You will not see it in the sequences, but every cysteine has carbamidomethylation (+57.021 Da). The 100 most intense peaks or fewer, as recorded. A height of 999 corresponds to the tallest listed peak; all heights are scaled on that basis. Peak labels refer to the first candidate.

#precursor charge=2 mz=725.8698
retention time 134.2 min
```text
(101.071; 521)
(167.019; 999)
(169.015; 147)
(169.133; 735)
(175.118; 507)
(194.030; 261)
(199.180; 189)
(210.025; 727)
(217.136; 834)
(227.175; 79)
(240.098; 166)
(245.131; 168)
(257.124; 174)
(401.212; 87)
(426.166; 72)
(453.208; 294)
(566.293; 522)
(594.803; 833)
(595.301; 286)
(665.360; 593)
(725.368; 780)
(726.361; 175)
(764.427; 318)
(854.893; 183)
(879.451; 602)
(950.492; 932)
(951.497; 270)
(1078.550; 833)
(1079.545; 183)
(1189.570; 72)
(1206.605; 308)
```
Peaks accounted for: immonium Q 101.071, y(1) 175.118, a(2) 217.136, b(2) 245.131, int. QQ 257.124, y(3) 453.208, y(4) 566.293, y(10)-H2O++ 594.803, y(10)-H2O++ isotope 595.301, y(5) 665.360, y(6) 764.427, y(7) 879.451, y(8) 950.492, y(8) isotope 951.497, y(9) 1078.550, y(9) isotope 1079.545, y(10)-NH3 1189.570, y(10) 1206.605
Top candidate: LMQQADVVLYDR (confident)
Modified residues: none | Calculated mass: 1449.7286 Da | Precursor mass error: -2.4 ppm | Bonds covered: 9 of 11 | Protein: Siroheme synthase (cysG, Q88FT3) | Residues: 238-249 | Taxon: Pseudomonas putida | Measured neutral mass: 1449.725 Da | Residues the ladder does not order: L1-M2, Y10-D11

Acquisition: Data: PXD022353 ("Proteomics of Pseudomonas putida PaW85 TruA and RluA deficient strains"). Sampled organism(s): Pseudomonas putida KT2440. Experimental condition: strain: PaW85 (KT2440 isogenic); material: whole cells; genotype: truA deletion; medium: M9 glucose + casamino acids; time: mid-log phase. Cleaved with trypsin. Source instrument: LTQ Orbitrap XL.